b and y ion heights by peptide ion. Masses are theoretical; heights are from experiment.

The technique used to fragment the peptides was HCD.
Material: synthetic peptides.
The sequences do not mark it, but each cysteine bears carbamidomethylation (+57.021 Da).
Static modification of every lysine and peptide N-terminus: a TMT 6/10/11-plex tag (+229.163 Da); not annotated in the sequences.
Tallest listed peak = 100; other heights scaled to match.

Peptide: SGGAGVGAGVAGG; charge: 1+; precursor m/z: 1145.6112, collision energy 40
[204.098,2] [y3]
[317.202,24] [b1]
[374.224,17] [b2]
[431.245,44] [b3]
[502.282,51] [b4]
[559.304,100] [b5]
[658.372,30] [b6]
[715.394,42] [b7]
[786.431,23] [b8]
[843.452,28] [b9]
[942.521,3] [b10]
[1013.558,1] [b11]

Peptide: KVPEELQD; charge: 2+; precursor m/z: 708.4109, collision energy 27
[262.103,12] [y2]
[375.187,3] [y3]
[456.800,18] [b4++]
[521.321,52] [b5++]
[577.863,57] [b6++]
[587.428,13] [b1]
[641.892,100] [b7++]
[686.497,20] [b2]
[730.325,11] [y6]
[829.394,3] [y7]
[912.592,2] [b4]
[1041.635,6] [b5]
[1154.719,7] [b6]

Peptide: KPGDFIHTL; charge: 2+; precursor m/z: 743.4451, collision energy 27
[233.150,2] [y2]
[370.208,26] [y3]
[428.768,13] [b4++]
[483.293,2] [y4]
[502.302,6] [b5++]
[558.845,20] [b6++]
[587.428,26] [b1]
[627.374,100] [b7++]
[630.361,13] [y5]
[677.898,57] [b8++]
[856.529,16] [b4]
[899.462,14] [y8]
[1003.598,5] [b5]
[1116.682,24] [b6]
[1253.741,1] [b7]

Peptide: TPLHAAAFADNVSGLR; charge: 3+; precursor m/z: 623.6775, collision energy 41
[175.119,14] [y1]
[288.203,1] [y2]
[331.218,16] [b1]
[339.710,63] [b4++]
[345.224,2] [y3]
[375.229,32] [b5++]
[410.748,17] [b6++]
[428.271,2] [b2]
[432.257,6] [y4]
[446.266,7] [b7++]
[531.325,3] [y5]
[541.355,100] [b3]
[612.832,1] [b10++]
[645.368,22] [y6]
[678.414,4] [b4]
[749.451,1] [b5]
[760.395,7] [y7]
[820.488,2] [b6]
[831.432,11] [y8]
[978.500,10] [y9]
[1049.537,9] [y10]
[1120.575,9] [y11]
[1191.612,5] [y12]

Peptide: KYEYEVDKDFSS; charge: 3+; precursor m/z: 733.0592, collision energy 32
[193.082,7] [y2]
[294.218,20] [b1++]
[375.749,14] [b2++]
[440.271,98] [b3++]
[521.802,34] [b4++]
[586.324,98] [b5++]
[587.428,9] [b1]
[635.858,27] [b6++]
[693.371,100] [b7++]
[750.491,5] [b2]
[812.435,45] [y5]
[872.000,2] [b8++]
[879.534,9] [b3]
[927.462,27] [y6]
[929.514,11] [b9++]
[1026.531,20] [y7]
[1042.597,5] [b4]
[1155.573,11] [y8]
[1171.640,11] [b5]
[1270.708,2] [b6]
[1318.636,11] [y9]
[1385.735,5] [b7]
[1610.742,5] [y11]

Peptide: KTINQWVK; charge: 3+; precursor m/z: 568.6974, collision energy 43
[294.218,23] [b1++]
[344.742,50] [b2++]
[376.276,100] [y1]
[401.284,23] [b3++]
[458.305,47] [b4++]
[475.344,69] [y2]
[522.334,57] [b5++]
[587.428,16] [b1]
[615.374,12] [b6++]
[661.423,27] [y3]
[664.908,4] [b7++]
[688.476,10] [b2]
[789.482,8] [y4]
[801.560,5] [b3]
[903.525,11] [y5]
[915.603,14] [b4]
[1016.609,3] [y6]
[1043.661,7] [b5]
[1117.657,5] [y7]

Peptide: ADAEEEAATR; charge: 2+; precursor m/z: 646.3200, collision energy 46
[175.119,100] [y1]
[276.167,15] [y2]
[301.207,24] [b1]
[347.204,12] [y3]
[416.234,84] [b2]
[418.241,59] [y4]
[487.271,41] [b3]
[547.283,29] [y5]
[616.314,83] [b4]
[676.326,21] [y6]
[745.357,90] [b5]
[805.369,6] [y7]
[874.399,69] [b6]
[876.406,56] [y8]
[945.436,21] [b7]
[991.433,10] [y9]
[1016.473,4] [b8]

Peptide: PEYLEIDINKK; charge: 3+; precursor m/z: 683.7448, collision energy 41
[327.223,2] [b1]
[367.270,9] [y2++]
[376.276,61] [y1]
[424.292,14] [y3++]
[456.266,83] [b2]
[480.834,100] [y4++]
[538.347,13] [y5++]
[594.889,18] [y6++]
[619.329,69] [b3]
[659.411,14] [y7++]
[715.953,12] [y8++]
[732.413,45] [b4]
[733.534,17] [y2]
[797.484,17] [y9++]
[837.479,7] [b10++]
[847.577,31] [y3]
[861.456,82] [b5]
[862.006,5] [y10++]
[960.661,27] [y4]
[974.540,21] [b6]
[1075.688,31] [y5]
[1089.567,89] [b7]
[1188.772,20] [y6]
[1202.651,12] [b8]
[1316.694,9] [b9]
[1317.814,22] [y7]
[1430.898,10] [y8]
[1593.962,3] [y9]
[1723.004,4] [y10]

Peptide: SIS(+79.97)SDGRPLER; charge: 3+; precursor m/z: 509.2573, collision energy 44
[175.119,100] [y1]
[257.653,20] [y4++]
[304.162,10] [y2]
[317.202,22] [b1]
[335.703,3] [y5++]
[364.214,99] [y6++]
[417.246,15] [y3]
[421.728,3] [y7++]
[430.286,11] [b2]
[514.298,79] [y4]

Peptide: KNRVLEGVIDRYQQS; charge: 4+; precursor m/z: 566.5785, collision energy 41
[106.050,35] [y1]
[234.108,4] [y2]
[286.529,29] [b3+++]
[294.218,27] [b1++]
[319.552,5] [b4+++]
[351.239,8] [b2++]
[357.246,5] [b5+++]
[400.261,25] [b6+++]
[419.268,38] [b7+++]
[429.290,25] [b3++]
[452.291,21] [b8+++]
[478.824,9] [b4++]
[528.328,37] [b10+++]
[535.366,7] [b5++]
[580.361,31] [b11+++]
[587.428,10] [b1]
[599.887,49] [b6++]
[628.398,100] [b7++]
[634.716,15] [b12+++]
[677.402,18] [b13+++]
[677.932,44] [b8++]
[681.331,16] [y5]
[734.474,9] [b9++]
[791.988,31] [b10++]
[796.358,18] [y6]
[909.442,18] [y7]
[1065.532,7] [y9]

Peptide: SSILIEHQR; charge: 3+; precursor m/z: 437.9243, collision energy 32
[175.119,20] [y1]
[220.622,16] [y3++]
[285.143,3] [y4++]
[303.178,16] [y2]
[317.202,4] [b1]
[341.685,7] [y5++]
[398.227,3] [y6++]
[404.234,49] [b2]
[440.236,44] [y3]
[517.318,100] [b3]
[569.279,67] [y4]
[630.402,68] [b4]
[682.363,41] [y5]
[743.486,9] [b5]
[795.447,8] [y6]
[872.529,4] [b6]

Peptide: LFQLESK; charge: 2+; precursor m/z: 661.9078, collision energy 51
[343.254,100] [b1]
[376.276,18] [y1]
[463.308,25] [y2]
[490.323,46] [b2]
[592.350,9] [y3]
[618.381,33] [b3]
[705.434,4] [y4]
[731.465,4] [b4]
[833.493,2] [y5]
[860.508,1] [b5]

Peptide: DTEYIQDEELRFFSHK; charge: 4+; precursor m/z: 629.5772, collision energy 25
[257.171,13] [y2++]
[300.687,7] [y3++]
[374.221,2] [y4++]
[376.276,15] [y1]
[388.568,2] [y7+++]
[431.582,1] [y8+++]
[446.245,1] [b2]
[447.755,1] [y5++]
[474.596,12] [y9+++]
[512.938,6] [y10+++]
[513.335,7] [y2]
[525.806,3] [y6++]
[555.625,23] [y11+++]
[575.287,36] [b3]
[582.348,11] [y7++]
[593.319,16] [y12+++]
[600.367,8] [y3]
[646.869,14] [y8++]
[647.674,4] [y13+++]
[711.391,22] [y9++]
[714.011,3] [b15+++]
[724.371,1] [y15+++]
[738.351,100] [b4]
[768.904,86] [y10++]
[811.399,4] [b11++]
[832.933,83] [y11++]
[851.435,38] [b5]
[884.933,5] [b12++]
[889.475,10] [y12++]
[894.503,1] [y5]
[958.467,7] [b13++]
[979.493,4] [b6]
[1001.983,12] [b14++]
[1094.520,6] [b7]